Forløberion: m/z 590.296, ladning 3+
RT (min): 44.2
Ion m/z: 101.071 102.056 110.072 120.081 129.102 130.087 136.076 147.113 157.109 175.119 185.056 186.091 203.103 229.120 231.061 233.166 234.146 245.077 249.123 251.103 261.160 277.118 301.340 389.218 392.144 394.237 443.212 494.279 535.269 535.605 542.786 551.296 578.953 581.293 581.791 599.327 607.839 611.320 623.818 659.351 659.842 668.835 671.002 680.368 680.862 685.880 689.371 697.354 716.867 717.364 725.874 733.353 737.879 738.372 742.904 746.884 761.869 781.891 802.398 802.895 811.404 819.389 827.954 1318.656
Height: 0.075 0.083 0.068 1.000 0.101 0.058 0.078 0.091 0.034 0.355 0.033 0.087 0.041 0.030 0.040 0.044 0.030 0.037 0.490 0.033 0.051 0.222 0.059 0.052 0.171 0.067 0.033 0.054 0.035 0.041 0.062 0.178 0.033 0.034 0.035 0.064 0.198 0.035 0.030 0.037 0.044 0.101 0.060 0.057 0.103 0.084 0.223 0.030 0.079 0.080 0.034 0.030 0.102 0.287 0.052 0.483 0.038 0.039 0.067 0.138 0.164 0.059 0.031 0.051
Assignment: FEDYLNAESRVNRR
Confidence: secure
Modifications: none
Monoisotopic mass: 1767.8652 Da
Share of listed intensity explained: 70%
Bonds covered: 8 of 13
Protein: Septin-7 (Septin7, O55131)
Position in protein: 137-150
Taxon: Mus musculus
Measured neutral mass: 1767.866 Da
Residues whose order the peaks leave open: A7-E8, S9-R13
Annotated peaks: 175.12: y1, 394.24: y6^2, 494.28: y8^2, 551.30: y9^2, 607.84: y10^2, 689.37: y11^2, 746.88: y12^2, 811.40: y13^2, 277.12: b2, 392.14: b3, 157.11: y1-H2O, 542.79: y9-NH3^2, 599.33: y10-NH3^2, 680.37: y11-H2O^2, 680.86: y11-NH3^2, 737.88: y12-H2O^2, 738.37: y12-NH3^2, 802.40: y13-H2O^2, 802.90: y13-NH3^2, 249.12: a2, 245.08: internal-ED, 102.06: imm. E, 120.08: imm. F, 136.08: imm. Y

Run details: Organism of origin: Mus musculus. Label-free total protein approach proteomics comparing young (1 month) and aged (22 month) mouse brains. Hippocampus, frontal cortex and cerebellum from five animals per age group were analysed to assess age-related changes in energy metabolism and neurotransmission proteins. Sample details: strain: C57BL/10J; extract: SDS lysate, MED FASP LysC and trypsin digest. Digest: trypsin. Fragmentation by HCD; spectra measured on Q Exactive HF.